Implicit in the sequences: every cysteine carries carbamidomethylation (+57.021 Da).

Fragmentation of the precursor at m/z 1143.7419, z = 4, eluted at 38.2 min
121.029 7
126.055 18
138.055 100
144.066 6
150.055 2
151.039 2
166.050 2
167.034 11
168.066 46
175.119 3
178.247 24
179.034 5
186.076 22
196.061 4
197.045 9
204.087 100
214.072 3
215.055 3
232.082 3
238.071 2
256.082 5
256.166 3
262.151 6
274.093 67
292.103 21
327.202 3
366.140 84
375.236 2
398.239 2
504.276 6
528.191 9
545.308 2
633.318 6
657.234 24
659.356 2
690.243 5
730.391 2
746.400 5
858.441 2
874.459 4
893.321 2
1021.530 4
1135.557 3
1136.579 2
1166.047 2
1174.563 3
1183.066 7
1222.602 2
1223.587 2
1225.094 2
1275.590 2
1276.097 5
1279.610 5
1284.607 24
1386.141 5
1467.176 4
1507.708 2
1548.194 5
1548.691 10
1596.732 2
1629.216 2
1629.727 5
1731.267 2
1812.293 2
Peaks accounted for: 175.119 y1 +R; 262.151 y2 +S; 375.236 y3 +I; 504.276 y4 +E; 633.318 y5 +E; 746.400 y6 +L; 874.459 y7 +Q; 1021.530 y8 +F; 1135.557 y9 +N; 1222.602 y10 +S; 1279.610 y11 +G; 1507.708 y13 +NN; 256.166 b3 +AAL; 327.202 b4 +A; 398.239 b5 +A; 545.308 b6 +F; 659.356 b7 +N; 730.391 b8 +A; 858.441 b9 +Q; 138.055 ox HexNAc fragment; 144.066 ox HexNAc fragment; 168.066 ox HexNAc-2H2O; 186.076 ox HexNAc-H2O; 204.087 ox HexNAc; 274.093 ox NeuAc-H2O; 292.103 ox NeuAc; 366.140 ox HexHexNAc; 528.191 ox Hex2HexNAc; 657.234 ox HexHexNAcNeuAc; 1183.066 Y0++; 1284.607 Y1++; 1386.141 Y2++; 1467.176 Y3++; 1548.194 Y4++; 1629.216 Y5++; 1548.691 Y4++ iso1; 1629.727 Y5++ iso1
Proposed peptides:
1. AALAAFNAQNN(+2204.77)GSNFQLEEISR with an M+2 precursor | 90%
Modified residues: an N-glycan of composition HexNAc4Hex5NeuAc2 on N11
Elemental formula: C185H293N37O96
Share of listed intensity explained: 82%
Bonds covered: 18 of 21
Source protein: Alpha-2-HS-glycoprotein (AHSG, P02765)
Protein positions: 166-187
Organism: Homo sapiens
Observed mass: 4570.938 Da (M+2 peak)

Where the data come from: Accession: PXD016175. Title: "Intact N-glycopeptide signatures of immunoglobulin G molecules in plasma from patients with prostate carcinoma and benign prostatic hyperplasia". Biological source: Homo sapiens. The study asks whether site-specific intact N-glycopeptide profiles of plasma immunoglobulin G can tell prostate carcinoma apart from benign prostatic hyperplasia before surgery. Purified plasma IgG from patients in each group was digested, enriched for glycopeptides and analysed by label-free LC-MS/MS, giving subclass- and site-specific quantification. The sample: material: blood plasma, purified IgG; clinical group: prostate carcinoma; extract: HILIC N-glycopeptide enrichment. Proteins were proteolysed with trypsin. Data were collected with HCD fragmentation on Orbitrap Fusion Lumos.